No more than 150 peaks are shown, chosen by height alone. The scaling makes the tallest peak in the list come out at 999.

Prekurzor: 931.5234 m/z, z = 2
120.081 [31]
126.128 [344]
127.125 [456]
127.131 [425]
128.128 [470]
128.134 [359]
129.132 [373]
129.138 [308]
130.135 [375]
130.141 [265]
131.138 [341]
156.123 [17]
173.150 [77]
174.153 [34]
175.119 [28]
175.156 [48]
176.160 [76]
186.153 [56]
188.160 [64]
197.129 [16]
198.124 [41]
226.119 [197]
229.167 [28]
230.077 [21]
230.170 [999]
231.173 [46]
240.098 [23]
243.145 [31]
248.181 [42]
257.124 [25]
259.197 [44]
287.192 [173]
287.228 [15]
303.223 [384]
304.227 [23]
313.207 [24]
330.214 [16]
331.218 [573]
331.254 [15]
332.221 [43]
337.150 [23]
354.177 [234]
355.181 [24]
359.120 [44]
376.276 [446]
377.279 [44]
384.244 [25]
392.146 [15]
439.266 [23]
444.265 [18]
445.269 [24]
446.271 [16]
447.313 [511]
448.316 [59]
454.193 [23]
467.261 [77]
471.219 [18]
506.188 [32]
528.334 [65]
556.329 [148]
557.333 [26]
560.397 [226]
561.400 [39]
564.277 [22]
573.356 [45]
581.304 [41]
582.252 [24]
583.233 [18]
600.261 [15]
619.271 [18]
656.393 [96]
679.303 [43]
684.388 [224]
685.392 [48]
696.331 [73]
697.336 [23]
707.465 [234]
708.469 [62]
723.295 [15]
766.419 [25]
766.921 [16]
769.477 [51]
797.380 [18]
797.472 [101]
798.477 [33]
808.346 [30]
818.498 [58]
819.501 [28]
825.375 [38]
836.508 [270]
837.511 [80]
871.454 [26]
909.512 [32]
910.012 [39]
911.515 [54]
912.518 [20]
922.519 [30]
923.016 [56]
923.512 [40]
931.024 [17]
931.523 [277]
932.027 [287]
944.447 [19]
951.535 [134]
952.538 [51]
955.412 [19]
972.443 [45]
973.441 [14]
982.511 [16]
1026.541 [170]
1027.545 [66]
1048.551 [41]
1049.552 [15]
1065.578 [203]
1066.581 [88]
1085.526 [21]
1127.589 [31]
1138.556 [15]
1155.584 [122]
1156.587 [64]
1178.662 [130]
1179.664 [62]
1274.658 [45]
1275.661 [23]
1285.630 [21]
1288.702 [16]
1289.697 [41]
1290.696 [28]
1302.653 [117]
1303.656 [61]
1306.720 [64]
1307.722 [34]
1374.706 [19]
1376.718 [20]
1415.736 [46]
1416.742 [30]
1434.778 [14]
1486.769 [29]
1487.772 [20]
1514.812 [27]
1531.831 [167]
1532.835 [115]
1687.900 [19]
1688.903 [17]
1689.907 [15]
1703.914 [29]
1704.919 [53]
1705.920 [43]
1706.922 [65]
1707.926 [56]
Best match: [+229.1629]-TPQQLNDEFIAK[+229.1629]
Confidence: 99%
PTMs: a TMT 6/10/11-plex tag on the N-terminus and a TMT 6/10/11-plex tag on K12
Calculated monoisotopic mass: 1861.0351 Da
Mass error: -1.5 ppm
Share of listed intensity explained: 87%
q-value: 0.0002
Protein match: N(Alpha)-acetyltransferase 15/16, isoform A (Naa15-16, Q9VWI2)
Location: 753-764
Protein's organism: Drosophila melanogaster
Precursor neutral mass: 1861.032 Da
Peak annotations:
  376.276 y1
  447.313 y2
  560.397 y3
  707.465 y4
  836.508 y5
  951.535 y6
  1065.578 y7
  1178.662 y8
  1306.720 y9
  1434.778 y10
  1531.831 y11
  766.419 y11^2
  331.218 b1
  556.329 b3
  684.388 b4
  797.472 b5
  911.515 b6
  1026.541 b7
  1155.584 b8
  1302.653 b9
  1415.736 b10
  1486.769 b11
  818.498 y5-18
  467.261 y6-18^2
  1048.551 y7-17
  1288.702 y9-18
  1289.697 y9-17
  1514.812 y11-17
  1138.556 b8-17
  1285.630 b9-17
  303.223 a1
  528.334 a3
  656.393 a4
  769.477 a5
  1127.589 a8
  1274.658 a9
  922.519 precursor-18^2
  923.016 precursor-17^2
  931.523 precursor^2
  198.124 int(PQ-28)
  226.119 int(PQ)
  230.077 int(ND)
  257.124 int(QQ)
  354.177 int(PQQ)
  359.120 int(NDE)
  392.146 int(DEF)
  471.219 int(QLND)
  506.188 int(NDEF)
  581.304 int(PQQLN)
  696.331 int(PQQLND)
  120.081 F immonium
  230.170 tag ion
  126.128 reporter ion
  127.125 reporter ion
  127.131 reporter ion
  128.128 reporter ion
  128.134 reporter ion
  129.132 reporter ion
  129.138 reporter ion
  130.135 reporter ion
  130.141 reporter ion
  131.138 reporter ion
  231.173 tag ion iso1
  304.227 a1 iso1
  332.221 b1 iso1
  355.181 int(PQQ) iso1
  377.279 y1 iso1
  448.316 y2 iso1
  557.333 b3 iso1
  561.400 y3 iso1
  685.392 b4 iso1
  697.336 int(PQQLND) iso1
  708.469 y4 iso1
  766.921 y11^2 iso1
  798.477 b5 iso1
  819.501 y5-18 iso1
  837.511 y5 iso1
  912.518 b6 iso1
  923.512 precursor-17^2 iso1
  932.027 precursor^2 iso1
  952.538 y6 iso1
  1027.545 b7 iso1
  1049.552 y7-17 iso1
  1066.581 y7 iso1
  1156.587 b8 iso1
  1179.664 y8 iso1
  1275.661 a9 iso1
  1290.696 y9-17 iso1
  1303.656 b9 iso1
  1307.722 y9 iso1
  1416.742 b10 iso1
  1487.772 b11 iso1
  1532.835 y11 iso1

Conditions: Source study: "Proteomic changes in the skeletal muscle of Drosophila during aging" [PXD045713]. Material from Drosophila melanogaster was analysed. Enzyme: trypsin. Acquisition: HCD on Orbitrap Fusion.